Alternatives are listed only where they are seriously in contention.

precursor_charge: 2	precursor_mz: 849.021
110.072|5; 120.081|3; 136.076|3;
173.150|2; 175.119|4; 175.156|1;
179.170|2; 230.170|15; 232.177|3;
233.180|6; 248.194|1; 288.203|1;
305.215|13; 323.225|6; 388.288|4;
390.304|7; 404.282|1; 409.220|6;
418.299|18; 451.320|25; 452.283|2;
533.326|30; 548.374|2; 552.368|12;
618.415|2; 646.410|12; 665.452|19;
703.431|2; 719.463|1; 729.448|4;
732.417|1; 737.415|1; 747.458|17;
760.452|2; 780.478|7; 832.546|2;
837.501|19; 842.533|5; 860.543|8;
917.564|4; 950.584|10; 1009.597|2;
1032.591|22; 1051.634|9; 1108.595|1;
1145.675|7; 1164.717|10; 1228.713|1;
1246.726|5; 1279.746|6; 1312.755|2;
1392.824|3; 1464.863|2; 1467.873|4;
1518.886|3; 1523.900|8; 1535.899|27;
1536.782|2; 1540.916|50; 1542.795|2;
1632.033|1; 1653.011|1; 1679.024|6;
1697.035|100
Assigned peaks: 451.320 is y_1 +K(tmtpro), 552.368 is y_2 +T, 665.452 is y_3 +L, 780.478 is y_4 +D, 837.501 is y_5 +G, 950.584 is y_6 +L, 1051.634 is y_7 +T, 1164.717 is y_8 +L, 1279.746 is y_9 +D, 418.299 is b_1 +(tmtpro)-L, 533.326 is b_2 +D, 646.410 is b_3 +L, 747.458 is b_4 +T, 860.543 is b_5 +L, 917.564 is b_6 +G, 1032.591 is b_7 +D, 1145.675 is b_8 +L, 1246.726 is b_9 +T, 729.448 is b_4-H2O, 842.533 is b_5-H2O, 1228.713 is b_9-H2O, 390.304 is a_1, 618.415 is a_3, 719.463 is a_4, 832.546 is a_5, 1697.035 is precursor, 305.215 is tag ion
Suggested sequence: (tmtpro)-LDLTLGDLTK(tmtpro) [99%]
Elemental formula: C64[13C]14H135N13[15N]4O23
Cleavages seen: 9 of 9
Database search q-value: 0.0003
Protein match: phosphatidylinositol-3,4,5-trisphosphate 5-phosphatase (INPPL1, A0A9F5IS03)
Position in protein: 266-275
Taxon: Python bivittatus
Order taken from the database: none

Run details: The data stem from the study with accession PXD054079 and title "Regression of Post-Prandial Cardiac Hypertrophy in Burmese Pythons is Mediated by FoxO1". Sample origin: Python bivittatus. Sample conditions: material: heart ventricle tissue; mixed: pooled feeding timepoints (TMT multiplex). Enzymatic digestion was performed using trypsin. Instrument used: Q Exactive HF-X. Peaks come from MaxQuant's processed lists, in which most multiply charged fragments are given as 1+.